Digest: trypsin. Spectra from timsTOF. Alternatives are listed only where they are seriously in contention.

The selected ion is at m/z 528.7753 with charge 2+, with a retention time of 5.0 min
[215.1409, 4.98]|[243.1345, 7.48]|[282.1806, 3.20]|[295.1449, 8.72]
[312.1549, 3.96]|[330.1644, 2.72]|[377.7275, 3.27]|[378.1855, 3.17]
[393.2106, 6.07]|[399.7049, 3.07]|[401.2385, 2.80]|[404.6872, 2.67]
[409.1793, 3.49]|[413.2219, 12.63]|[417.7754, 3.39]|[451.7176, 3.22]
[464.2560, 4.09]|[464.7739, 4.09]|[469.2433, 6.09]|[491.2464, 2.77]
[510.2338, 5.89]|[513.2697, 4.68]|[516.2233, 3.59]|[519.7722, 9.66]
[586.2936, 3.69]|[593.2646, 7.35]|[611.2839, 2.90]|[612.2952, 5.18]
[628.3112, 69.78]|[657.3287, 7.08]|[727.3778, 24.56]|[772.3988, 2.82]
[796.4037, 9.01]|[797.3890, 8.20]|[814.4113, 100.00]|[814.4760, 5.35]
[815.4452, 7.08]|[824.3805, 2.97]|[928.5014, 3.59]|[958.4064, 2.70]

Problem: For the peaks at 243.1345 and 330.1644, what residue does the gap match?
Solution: The difference is 87.0299, which corresponds to serine (S), residue mass 87.0320.

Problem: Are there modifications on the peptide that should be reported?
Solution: No, none to report.

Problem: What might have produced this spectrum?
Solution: EISVTNTHR - high, 99%

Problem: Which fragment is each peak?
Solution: 215.14 -> a2, 243.13 -> b2, 295.14 -> y2-NH3, 312.15 -> b3-H2O, 330.16 -> b3, 401.24 -> internal-ISVT, 413.22 -> y3, 464.26 -> y8++, 510.23 -> y4-NH3, 519.77 -> precursor-H2O++, 611.28 -> y5-NH3, 628.31 -> y5, 727.38 -> y6, 796.40 -> y7-H2O, 797.39 -> y7-NH3, 814.41 -> y7